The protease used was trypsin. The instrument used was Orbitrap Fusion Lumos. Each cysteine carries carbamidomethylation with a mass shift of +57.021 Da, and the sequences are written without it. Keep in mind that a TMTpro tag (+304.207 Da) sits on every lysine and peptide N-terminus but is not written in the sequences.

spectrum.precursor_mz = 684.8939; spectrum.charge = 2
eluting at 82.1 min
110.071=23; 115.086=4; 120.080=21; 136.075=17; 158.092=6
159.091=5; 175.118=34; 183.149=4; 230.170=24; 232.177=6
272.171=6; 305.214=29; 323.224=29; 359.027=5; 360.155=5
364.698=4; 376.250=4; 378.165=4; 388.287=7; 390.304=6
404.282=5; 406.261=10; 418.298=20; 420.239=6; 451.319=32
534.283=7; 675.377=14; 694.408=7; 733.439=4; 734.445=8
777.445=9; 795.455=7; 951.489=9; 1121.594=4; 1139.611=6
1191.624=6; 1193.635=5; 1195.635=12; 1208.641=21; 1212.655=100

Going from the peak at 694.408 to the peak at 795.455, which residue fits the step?
The interval measures 101.047 and matches threonine (T), residue mass 101.048.

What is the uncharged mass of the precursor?
1367.773 Da, calculated as (m/z − 1.00728) × 2.

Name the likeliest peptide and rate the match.
  IFETVNSVR 95%

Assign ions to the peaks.
ion	m/z
immonium F	120.080
y1-NH3+	158.092
y1+	175.118
tag ion	305.214
int. FET-H2O	360.155
int. FET	378.165
a1+	390.304
b1+	418.298
y6+	675.377
b3+	694.408
b4-H2O+	777.445
b4+	795.455
y8+	951.489

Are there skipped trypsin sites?
It has none.